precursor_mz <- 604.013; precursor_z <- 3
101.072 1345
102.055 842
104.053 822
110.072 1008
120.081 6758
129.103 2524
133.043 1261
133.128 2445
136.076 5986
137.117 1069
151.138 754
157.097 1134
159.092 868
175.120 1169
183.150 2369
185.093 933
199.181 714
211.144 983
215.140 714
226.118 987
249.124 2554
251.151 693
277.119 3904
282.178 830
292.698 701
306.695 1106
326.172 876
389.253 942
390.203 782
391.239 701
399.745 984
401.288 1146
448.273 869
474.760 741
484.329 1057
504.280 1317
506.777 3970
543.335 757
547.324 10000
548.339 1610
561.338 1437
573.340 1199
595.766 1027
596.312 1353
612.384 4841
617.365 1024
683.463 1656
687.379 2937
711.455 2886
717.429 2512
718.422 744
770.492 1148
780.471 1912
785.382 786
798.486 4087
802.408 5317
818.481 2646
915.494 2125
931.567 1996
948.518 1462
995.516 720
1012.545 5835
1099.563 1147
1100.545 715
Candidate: LRTLQVSPLDNGDLIR (0.99)
Calculated monoisotopic mass: 1809.0108 Da; Bonds covered: 10 of 15; Source protein: Tyrosine-protein phosphatase non-receptor type 6 (PTPN6, P29350); Residues: 392-407
Matched peaks: 101.072 imm(Q), 175.120 y1, 306.695 b5^2, 326.172 internal PLD, 399.745 b7^2, 401.288 y3, 448.273 b8^2, 484.329 b4, 506.777 y9^2, 573.340 y5, 612.384 b5, 683.463 a6, 687.379 y6, 711.455 b6, 770.492 a7, 780.471 b7-18, 785.382 y7-17, 798.486 b7, 802.408 y7, 915.494 y8, 995.516 y9-17, 1012.545 y9

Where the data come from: The sample was taken from Homo sapiens. Sample conditions: extract: whole proteome; method: triplex SILAC (light/medium/heavy), basic reversed-phase fractionation, Q Exactive; silac mix: light DMSO, medium lenalidomide 1 uM, heavy lenalidomide 10 uM; fraction: 12. Proteins were digested with trypsin. Ions fragmented via HCD.